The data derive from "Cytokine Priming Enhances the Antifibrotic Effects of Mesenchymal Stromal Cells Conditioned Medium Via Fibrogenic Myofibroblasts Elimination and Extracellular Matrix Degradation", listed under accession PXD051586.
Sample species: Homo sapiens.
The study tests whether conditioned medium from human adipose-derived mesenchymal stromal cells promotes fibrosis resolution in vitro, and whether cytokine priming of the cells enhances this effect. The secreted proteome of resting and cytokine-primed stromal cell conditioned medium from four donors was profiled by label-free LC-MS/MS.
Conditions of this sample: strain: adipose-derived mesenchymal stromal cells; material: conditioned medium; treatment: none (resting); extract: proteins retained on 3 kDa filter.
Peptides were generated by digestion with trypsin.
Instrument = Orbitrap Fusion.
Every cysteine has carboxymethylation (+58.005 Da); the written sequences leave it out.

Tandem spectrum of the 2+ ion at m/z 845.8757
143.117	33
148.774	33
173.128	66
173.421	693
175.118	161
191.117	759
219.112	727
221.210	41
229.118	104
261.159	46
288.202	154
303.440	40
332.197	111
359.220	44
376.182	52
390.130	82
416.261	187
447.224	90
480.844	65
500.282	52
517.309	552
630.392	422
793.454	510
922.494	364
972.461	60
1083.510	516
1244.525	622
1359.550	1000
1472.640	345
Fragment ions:
175.118: y1
191.117: a2
219.112: b2
229.118: LD internal
261.159: FL internal
288.202: y2
332.197: b3
390.130: LDC internal
416.261: y3
447.224: b4
500.282: y4-NH3
517.309: y4
630.392: y5
793.454: y6
922.494: y7
1083.510: y8
1244.525: y9
1359.550: y10
1472.640: y11
Assignment: AFLDCCEYITQLR, 99%
Mods: only the fixed ones
Elemental formula: C73H111N17O25S2
Calculated mass: 1689.7378 Da
Error: -0.6 ppm
Intensity explained: 86%
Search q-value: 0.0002
Protein match: Complement C3 (C3, Q2UVX4)
Protein positions: 721-733
Organism: Bos taurus